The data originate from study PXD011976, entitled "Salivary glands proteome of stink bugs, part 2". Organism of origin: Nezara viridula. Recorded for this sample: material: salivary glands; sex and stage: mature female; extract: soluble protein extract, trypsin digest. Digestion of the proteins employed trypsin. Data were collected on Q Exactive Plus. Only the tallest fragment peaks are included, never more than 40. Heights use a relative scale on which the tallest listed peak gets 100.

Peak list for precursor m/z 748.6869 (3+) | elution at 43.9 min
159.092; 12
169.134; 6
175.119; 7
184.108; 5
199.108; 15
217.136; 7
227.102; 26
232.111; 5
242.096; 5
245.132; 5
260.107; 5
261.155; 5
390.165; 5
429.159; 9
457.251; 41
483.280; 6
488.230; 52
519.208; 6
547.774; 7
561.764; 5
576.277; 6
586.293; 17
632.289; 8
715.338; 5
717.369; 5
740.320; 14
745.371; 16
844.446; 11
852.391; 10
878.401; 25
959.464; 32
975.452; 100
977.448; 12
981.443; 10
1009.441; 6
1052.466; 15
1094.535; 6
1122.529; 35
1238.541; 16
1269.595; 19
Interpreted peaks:
175.119 → y1 +R
457.251 → y4 +GPQ
586.293 → y5 +E
878.401 → y7 +EY
975.452 → y8 +P
488.230 → y8++
245.132 → b2 +IM
632.289 → b5 +YSH
745.371 → b6 +L
844.446 → b7 +V
959.464 → b8 +D
1122.529 → b9 +Y
561.764 → b9++
1269.595 → b10 +F
217.136 → a2
717.369 → a6
1094.535 → a9
199.108 → internal PE-CO
227.102 → internal PE
390.165 → internal PEY
519.208 → internal PEYE
Best match: IMYSHLVDYFPEYEGPQR (very high)
Modifications: none | Elemental formula: C104H146N24O30S | Error: +1.4 ppm | Bond coverage: 11 of 17 | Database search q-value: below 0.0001 | Protein's organism: Nezara viridula | Precursor neutral mass: 2243.039 Da